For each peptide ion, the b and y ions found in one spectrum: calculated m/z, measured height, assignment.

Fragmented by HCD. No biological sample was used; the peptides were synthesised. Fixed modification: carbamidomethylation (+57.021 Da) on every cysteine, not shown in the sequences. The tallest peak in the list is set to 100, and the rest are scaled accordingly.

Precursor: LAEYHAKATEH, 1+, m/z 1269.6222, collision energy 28
585.299 17 y5
614.293 25 b5
656.336 19 y6
685.330 43 b6
793.395 19 y7
813.425 48 b7
884.462 54 b8
956.458 24 y8
985.510 36 b9
1114.553 100 b10

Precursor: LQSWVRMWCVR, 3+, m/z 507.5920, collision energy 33
175.119 13 y1
242.150 8 b2
434.218 1 y3
454.223 3 y6++
503.757 5 y7++
596.797 9 y8++
620.297 2 y4
640.313 100 y9++
704.342 38 y10++
751.338 3 y5

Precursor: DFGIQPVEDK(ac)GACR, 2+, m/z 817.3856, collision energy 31
175.119 3 y1
263.103 16 b2
320.124 48 b3
335.150 3 y2
433.208 8 b4
463.208 8 y4
537.256 6 y9++
561.267 2 b5
633.314 17 y5
748.341 9 y6
877.383 10 y7
976.452 6 y8
1073.504 100 y9
1201.563 15 y10
1314.647 1 y11
1371.669 2 y12

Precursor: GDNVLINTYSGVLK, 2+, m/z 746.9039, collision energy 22
147.113 7 y1
260.197 14 y2
287.099 32 b3
386.167 63 b4
416.287 8 y4
499.251 48 b5
503.319 10 y5
603.858 2 y11++
612.335 36 b6
660.880 2 y12++
666.382 12 y6
726.378 3 b7
767.430 17 y7
827.426 5 b8
881.473 100 y8
990.489 4 b9
994.557 95 y9
1077.521 4 b10
1107.641 95 y10
1206.709 6 y11
1233.611 3 b12

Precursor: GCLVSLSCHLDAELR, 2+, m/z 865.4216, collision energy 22
175.119 12 y1
218.059 7 b2
288.203 26 y2
331.143 48 b3
417.246 7 y3
430.212 25 b4
488.283 26 y4
517.244 13 b5
603.310 12 y5
607.303 8 y10++
630.328 12 b6
650.819 27 y11++
700.354 37 y12++
716.394 9 y6
756.896 25 y13++
836.911 100 y14++
853.453 8 y7
1013.483 24 y8
1100.515 68 y9
1127.534 8 b10
1213.599 19 y10
1242.561 27 b11
1300.631 63 y11
1442.640 22 b13
1555.724 9 b14

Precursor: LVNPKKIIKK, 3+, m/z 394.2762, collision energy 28
147.113 24 y1
213.160 22 b2
275.208 12 y2
327.203 4 b3
379.287 6 y6++
388.292 9 y3
427.813 63 y7++
453.810 7 b8++
484.834 100 y8++
501.376 12 y4
517.858 3 b9++
534.369 79 y9++
629.471 18 y5
680.445 7 b6
757.566 9 y6
793.529 4 b7
854.619 31 y7
968.661 2 y8

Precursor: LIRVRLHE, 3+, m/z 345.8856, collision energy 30
148.060 82 y1
227.175 5 b2
285.119 16 y2
319.727 100 b5++
376.269 16 b6++
383.277 6 b3
405.241 9 y6++
444.798 98 b7++
461.783 88 y7++
638.446 6 b5
653.373 11 y5
751.530 19 b6

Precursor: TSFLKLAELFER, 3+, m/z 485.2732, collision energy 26
175.119 8 y1
189.087 36 b2
226.119 6 y3++
282.661 6 y4++
304.162 12 y2
336.155 4 b3
445.753 1 b8++
449.239 3 b4
451.230 49 y3
503.290 34 y8++
559.832 29 y9++
564.314 30 y4
577.334 1 b5
633.366 100 y10++
676.882 55 y11++
690.419 4 b6
693.357 21 y5
761.456 4 b7
764.394 31 y6
877.478 35 y7
890.498 11 b8
1005.573 11 y8